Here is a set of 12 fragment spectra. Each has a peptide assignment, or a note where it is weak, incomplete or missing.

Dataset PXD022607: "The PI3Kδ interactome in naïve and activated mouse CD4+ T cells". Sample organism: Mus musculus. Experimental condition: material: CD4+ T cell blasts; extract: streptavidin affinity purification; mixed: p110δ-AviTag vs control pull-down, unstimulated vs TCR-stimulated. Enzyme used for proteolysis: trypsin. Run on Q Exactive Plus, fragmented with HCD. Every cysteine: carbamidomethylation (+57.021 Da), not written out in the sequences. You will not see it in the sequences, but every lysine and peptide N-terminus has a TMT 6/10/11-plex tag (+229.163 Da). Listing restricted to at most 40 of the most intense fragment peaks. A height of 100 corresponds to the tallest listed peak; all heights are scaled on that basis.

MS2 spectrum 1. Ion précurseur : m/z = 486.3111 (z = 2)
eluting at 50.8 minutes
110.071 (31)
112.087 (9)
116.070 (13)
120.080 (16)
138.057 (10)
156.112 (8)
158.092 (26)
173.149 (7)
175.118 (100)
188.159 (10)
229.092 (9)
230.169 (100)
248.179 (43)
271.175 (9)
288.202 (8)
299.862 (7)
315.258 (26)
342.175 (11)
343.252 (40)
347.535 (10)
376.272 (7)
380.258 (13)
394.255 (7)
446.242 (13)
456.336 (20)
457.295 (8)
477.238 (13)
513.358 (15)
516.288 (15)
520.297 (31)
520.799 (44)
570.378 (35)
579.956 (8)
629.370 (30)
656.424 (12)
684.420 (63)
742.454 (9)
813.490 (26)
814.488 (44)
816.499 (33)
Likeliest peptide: LLGGNIR 0.95
Modified residues: only the fixed ones | Molecular formula: C40[13C]4H79N12[15N]O11
Annotation: 175.118 (y1+) | 230.169 (tag ion) | 684.420 (b5+) | 343.252 (b1+) | 570.378 (b4+) | 629.370 (y6+) | 315.258 (a1+) | 158.092 (y1-NH3+) | 456.336 (b2+) | 516.288 (y5+) | 513.358 (b3+) | 656.424 (a5+) | 342.175 (LGGN internal) | 112.087 (immonium R-NH3) | 271.175 (y2-NH3+) | 229.092 (GGN internal) | 288.202 (y2+)

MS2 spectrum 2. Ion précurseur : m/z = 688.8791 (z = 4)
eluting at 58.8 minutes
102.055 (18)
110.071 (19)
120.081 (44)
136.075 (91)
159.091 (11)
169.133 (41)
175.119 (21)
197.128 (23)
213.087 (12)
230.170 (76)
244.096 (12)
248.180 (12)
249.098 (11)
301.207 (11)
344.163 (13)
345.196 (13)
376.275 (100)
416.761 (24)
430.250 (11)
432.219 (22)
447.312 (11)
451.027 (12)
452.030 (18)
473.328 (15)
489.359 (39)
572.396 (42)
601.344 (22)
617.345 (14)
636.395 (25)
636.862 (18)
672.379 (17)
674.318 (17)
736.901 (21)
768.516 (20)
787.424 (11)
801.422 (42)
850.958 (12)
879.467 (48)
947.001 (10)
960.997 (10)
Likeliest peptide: DVDDGLKAAEEVGYPVM(ox)IK 0.99
Modified residues: oxidation on M17 | Molecular formula: C114[13C]12H205N24[15N]3O38S | Taxon: Mus musculus
Annotation: 376.275 (y1+) | 136.075 (immonium Y) | 230.170 (tag ion) | 879.467 (b13++) | 801.422 (b11++) | 572.396 (y3-CH4SO+) | 169.133 (PV-CO internal) | 489.359 (y2+) | 636.395 (y3+) | 416.761 (y5++) | 197.128 (PV internal) | 601.344 (b7++) | 736.901 (b10++) | 768.516 (y5-CH4SO+) | 102.055 (immonium E) | 636.862 (b8++) | 674.318 (b4+) | 672.379 (b9++) | 345.196 (b1+) | 344.163 (PVM(ox) internal) | 850.958 (b12++) | 960.997 (b14++)

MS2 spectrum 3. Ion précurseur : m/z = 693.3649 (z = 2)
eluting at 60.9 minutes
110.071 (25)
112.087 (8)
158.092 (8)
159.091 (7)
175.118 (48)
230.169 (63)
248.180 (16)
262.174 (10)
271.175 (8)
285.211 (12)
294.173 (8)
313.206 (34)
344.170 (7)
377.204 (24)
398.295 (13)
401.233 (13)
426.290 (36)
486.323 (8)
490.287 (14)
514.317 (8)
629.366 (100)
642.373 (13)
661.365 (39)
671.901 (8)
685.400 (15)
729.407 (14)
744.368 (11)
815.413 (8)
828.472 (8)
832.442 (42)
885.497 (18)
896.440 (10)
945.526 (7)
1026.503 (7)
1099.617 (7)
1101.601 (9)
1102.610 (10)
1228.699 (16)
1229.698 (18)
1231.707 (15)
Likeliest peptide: M(ox)LPPPPM(ox)WR 0.90
Modified residues: oxidation on M1 and oxidation on M7 | Molecular formula: C61[13C]4H101N14[15N]O14S2 | Taxon: Mus musculus
Annotation: 230.169 (tag ion) | 175.118 (y1+) | 832.442 (y7-CH4SO+) | 661.365 (parent-CH4SO++) | 426.290 (b2-CH4SO+) | 377.204 (b1+) | 490.287 (b2+) | 896.440 (y7+) | 158.092 (y1-NH3+) | 112.087 (immonium R-NH3) | 945.526 (y8-CH4SO+) | 344.170 (y2-NH3+) | 159.091 (immonium W)

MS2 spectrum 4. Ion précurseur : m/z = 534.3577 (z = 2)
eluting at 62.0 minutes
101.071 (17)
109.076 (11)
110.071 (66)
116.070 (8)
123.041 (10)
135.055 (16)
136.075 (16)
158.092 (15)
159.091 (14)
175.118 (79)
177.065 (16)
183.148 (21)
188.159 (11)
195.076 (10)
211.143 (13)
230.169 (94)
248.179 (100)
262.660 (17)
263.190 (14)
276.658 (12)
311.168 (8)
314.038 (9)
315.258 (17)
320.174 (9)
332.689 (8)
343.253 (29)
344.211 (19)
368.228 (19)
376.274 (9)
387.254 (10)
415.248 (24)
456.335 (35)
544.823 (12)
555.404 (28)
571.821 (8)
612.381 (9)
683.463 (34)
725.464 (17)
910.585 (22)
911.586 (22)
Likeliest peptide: LLVQPIR 0.95
Modified residues: only the fixed ones | Molecular formula: C47[13C]4H91N12[15N]O11 | Taxon: Mus musculus
Annotation: 230.169 (tag ion) | 175.118 (y1+) | 456.335 (b2+) | 683.463 (b4+) | 343.253 (b1+) | 555.404 (b3+) | 368.228 (y3-NH3+) | 725.464 (y6+) | 315.258 (a1+) | 101.071 (immonium Q) | 158.092 (y1-NH3+) | 612.381 (y5+)

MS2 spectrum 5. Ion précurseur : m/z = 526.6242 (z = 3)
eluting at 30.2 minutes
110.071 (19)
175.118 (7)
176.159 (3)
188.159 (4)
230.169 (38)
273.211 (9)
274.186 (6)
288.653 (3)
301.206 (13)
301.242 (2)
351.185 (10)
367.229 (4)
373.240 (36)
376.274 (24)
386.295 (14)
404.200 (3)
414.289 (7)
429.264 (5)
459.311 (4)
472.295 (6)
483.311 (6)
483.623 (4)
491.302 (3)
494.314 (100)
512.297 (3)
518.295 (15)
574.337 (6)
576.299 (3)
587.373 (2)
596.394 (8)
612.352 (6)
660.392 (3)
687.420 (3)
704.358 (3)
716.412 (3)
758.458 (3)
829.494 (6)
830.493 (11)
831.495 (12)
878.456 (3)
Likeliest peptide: QAM(ox)QIQEQK 0.90
Modified residues: oxidation on M3 | Molecular formula: C61[13C]8H118N16[15N]2O21S | Taxon: Mus musculus
Annotation: 230.169 (tag ion) | 376.274 (y1+) | 429.264 (b2+) | 704.358 (b4+) | 576.299 (b3+)

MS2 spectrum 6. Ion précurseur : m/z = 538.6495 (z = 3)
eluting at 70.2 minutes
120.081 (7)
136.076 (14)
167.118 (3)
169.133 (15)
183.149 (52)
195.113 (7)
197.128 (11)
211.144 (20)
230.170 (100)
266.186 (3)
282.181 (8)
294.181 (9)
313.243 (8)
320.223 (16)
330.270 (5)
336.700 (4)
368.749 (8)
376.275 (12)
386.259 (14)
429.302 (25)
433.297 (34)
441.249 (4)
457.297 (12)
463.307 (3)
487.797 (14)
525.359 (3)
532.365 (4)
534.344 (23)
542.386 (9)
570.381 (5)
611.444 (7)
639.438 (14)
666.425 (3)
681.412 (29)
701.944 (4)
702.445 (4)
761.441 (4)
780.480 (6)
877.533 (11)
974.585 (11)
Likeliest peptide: LLSM(ox)AYSAVGK 0.90
Modified residues: oxidation on M4 | Molecular formula: C67[13C]8H126N14[15N]2O20S | Taxon: Mus musculus
Annotation: 230.170 (tag ion) | 433.297 (y2+) | 136.076 (immonium Y) | 376.275 (y1+) | 761.441 (b5+) | 532.365 (y3+) | 525.359 (b3-H2O+)

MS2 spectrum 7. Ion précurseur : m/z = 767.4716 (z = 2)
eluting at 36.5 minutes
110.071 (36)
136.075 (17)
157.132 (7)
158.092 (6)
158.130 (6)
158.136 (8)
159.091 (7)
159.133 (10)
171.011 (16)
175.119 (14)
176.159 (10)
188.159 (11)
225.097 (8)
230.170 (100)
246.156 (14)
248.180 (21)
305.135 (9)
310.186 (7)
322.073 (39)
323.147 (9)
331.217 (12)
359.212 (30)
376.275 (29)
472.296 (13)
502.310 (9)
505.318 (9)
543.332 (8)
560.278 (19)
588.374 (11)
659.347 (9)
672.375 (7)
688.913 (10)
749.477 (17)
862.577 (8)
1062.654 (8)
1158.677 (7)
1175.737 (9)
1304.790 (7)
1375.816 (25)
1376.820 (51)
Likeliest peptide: ELAEKEK 0.50 or EIAEKEK 0.50
These differ only by I and L, which have the same mass.
Annotation under the best match: 230.170 (tag ion) | 359.212 (b1+) | 376.275 (y1+) | 472.296 (b2+) | 331.217 (a1+) | 588.374 (y6++) | 1175.737 (y6+) | 505.318 (y2+) | 1062.654 (y5+) | 543.332 (b3+) | 862.577 (y3+) | 1158.677 (b6+) | 672.375 (b4+)

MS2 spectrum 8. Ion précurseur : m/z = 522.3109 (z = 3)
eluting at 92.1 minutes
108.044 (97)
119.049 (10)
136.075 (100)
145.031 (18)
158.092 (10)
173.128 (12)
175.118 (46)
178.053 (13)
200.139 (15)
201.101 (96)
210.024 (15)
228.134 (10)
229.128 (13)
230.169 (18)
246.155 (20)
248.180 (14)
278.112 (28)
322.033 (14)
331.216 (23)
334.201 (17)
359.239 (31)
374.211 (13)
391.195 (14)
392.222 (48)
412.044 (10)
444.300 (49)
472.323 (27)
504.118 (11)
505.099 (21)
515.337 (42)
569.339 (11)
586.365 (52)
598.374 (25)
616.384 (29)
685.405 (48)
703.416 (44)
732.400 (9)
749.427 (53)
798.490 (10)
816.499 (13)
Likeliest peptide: TLATSLYNLLAR 0.99
Modified residues: only the fixed ones | Molecular formula: C68[13C]4H122N17[15N]O20
Annotation: 136.075 (immonium Y) | 749.427 (y6+) | 586.365 (y5+) | 444.300 (b2+) | 685.405 (b5-H2O+) | 175.118 (y1+) | 703.416 (b5+) | 515.337 (b3+) | 359.239 (y3+) | 616.384 (b4+) | 278.112 (YN internal) | 472.323 (y4+) | 598.374 (b4-H2O+) | 331.216 (b1+) | 246.155 (y2+) | 230.169 (tag ion) | 200.139 (NL-CO internal) | 391.195 (LYN internal) | 229.128 (y2-NH3+) | 816.499 (b6+) | 569.339 (y5-NH3+) | 798.490 (b6-H2O+) | 158.092 (y1-NH3+) | 228.134 (NL internal) | 732.400 (y6-NH3+)

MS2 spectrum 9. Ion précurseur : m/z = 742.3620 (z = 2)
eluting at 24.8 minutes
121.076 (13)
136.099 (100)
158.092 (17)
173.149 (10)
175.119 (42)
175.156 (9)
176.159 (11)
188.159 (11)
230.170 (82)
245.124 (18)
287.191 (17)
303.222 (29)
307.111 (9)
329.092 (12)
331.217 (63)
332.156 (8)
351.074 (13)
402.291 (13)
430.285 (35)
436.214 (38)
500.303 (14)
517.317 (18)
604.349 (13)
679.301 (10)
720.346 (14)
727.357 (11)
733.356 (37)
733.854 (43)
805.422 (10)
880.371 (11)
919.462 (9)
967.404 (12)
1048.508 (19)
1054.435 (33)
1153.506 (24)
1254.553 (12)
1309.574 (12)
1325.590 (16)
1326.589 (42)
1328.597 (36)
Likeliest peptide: TVSSSNGGESSSR 0.99
Modified residues: only the fixed ones | Molecular formula: C54[13C]4H99N18[15N]O26 | Taxon: Mus musculus
Annotation: 230.170 (tag ion) | 331.217 (b1+) | 733.854 (parent-NH3++) | 175.119 (y1+) | 436.214 (y4+) | 733.356 (parent-H2O++) | 430.285 (b2+) | 1054.435 (y11+) | 303.222 (a1+) | 1153.506 (y12+) | 1048.508 (b9+) | 245.124 (y2-NH3+) | 517.317 (b3+) | 158.092 (y1-NH3+) | 402.291 (a2+) | 604.349 (b4+) | 967.404 (y10+) | 880.371 (y9+) | 805.422 (b6+) | 679.301 (y7+) | 919.462 (b8+) | 332.156 (y3-NH3+)

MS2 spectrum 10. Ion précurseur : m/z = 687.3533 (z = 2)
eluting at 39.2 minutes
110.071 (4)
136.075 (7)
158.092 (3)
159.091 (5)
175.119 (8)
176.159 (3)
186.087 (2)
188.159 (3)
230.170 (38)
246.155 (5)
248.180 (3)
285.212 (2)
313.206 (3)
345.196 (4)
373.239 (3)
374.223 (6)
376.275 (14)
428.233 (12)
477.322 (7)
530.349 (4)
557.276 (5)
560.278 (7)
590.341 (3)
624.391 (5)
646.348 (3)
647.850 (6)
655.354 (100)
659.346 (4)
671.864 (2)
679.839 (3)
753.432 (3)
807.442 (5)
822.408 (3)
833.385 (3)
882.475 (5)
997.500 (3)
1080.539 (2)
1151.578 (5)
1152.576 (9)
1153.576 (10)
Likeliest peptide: M(ox)DEEFTK 0.90
Modified residues: oxidation on M1 | Molecular formula: C54[13C]8H98N10[15N]2O20S | Taxon: Mus musculus
Annotation: 655.354 (parent-CH4SO++) | 230.170 (tag ion) | 376.275 (y1+) | 428.233 (b2-CH4SO+) | 477.322 (y2+) | 882.475 (y5+) | 624.391 (y3+) | 557.276 (b3-CH4SO+) | 997.500 (y6+) | 753.432 (y4+) | 833.385 (b5-CH4SO+)

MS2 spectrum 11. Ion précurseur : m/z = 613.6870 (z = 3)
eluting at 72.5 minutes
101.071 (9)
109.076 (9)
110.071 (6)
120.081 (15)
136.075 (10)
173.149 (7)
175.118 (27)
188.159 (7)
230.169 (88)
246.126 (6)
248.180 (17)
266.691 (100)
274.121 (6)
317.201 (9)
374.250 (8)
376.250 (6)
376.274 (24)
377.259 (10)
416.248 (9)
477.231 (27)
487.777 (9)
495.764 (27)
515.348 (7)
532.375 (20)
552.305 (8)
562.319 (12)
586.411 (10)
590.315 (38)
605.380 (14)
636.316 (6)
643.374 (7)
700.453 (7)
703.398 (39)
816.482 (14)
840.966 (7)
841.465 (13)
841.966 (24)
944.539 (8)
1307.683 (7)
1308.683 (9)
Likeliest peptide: SCLLLQFTDKR 0.99
Modified residues: only the fixed ones | Molecular formula: C76[13C]8H141N19[15N]2O22S
Annotation: 266.691 (y2++) | 230.169 (tag ion) | 703.398 (b4+) | 590.315 (b3+) | 175.118 (y1+) | 477.231 (b2+) | 532.375 (y2+) | 120.081 (immonium F) | 816.482 (b5+) | 562.319 (a3+) | 101.071 (immonium Q) | 1308.683 (b9+ M+1) | 317.201 (b1+) | 944.539 (b6+) | 515.348 (y2-NH3+) | 1307.683 (b9+) | 246.126 (CL-CO internal) | 274.121 (CL internal)

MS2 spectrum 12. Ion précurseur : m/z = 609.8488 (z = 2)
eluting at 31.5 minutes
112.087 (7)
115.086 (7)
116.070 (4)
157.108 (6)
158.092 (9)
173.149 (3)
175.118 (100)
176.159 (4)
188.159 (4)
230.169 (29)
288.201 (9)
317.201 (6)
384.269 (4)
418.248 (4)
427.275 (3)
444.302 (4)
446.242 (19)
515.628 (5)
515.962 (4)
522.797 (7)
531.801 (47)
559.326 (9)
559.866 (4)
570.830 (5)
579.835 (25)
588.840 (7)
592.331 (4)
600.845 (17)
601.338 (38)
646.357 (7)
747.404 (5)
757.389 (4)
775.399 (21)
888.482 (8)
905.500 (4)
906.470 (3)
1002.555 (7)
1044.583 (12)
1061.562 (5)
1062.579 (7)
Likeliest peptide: SEISELRR 0.85
Modified residues: only the fixed ones | Molecular formula: C48[13C]4H92N15[15N]O17
Annotation: 175.118 (y1+) | 601.338 (parent-NH3++) | 230.169 (tag ion) | 775.399 (b5+) | 446.242 (b2+) | 600.845 (parent-H2O++) | 1044.583 (b7+) | 158.092 (y1-NH3+) | 559.326 (b3+) | 888.482 (b6+) | 522.797 (b7++) | 646.357 (b4+) | 112.087 (immonium R-NH3) | 317.201 (b1+) | 157.108 (y1-H2O+) | 747.404 (a5+) | 444.302 (y3+) | 418.248 (a2+) | 757.389 (b5-H2O+) | 427.275 (y3-NH3+)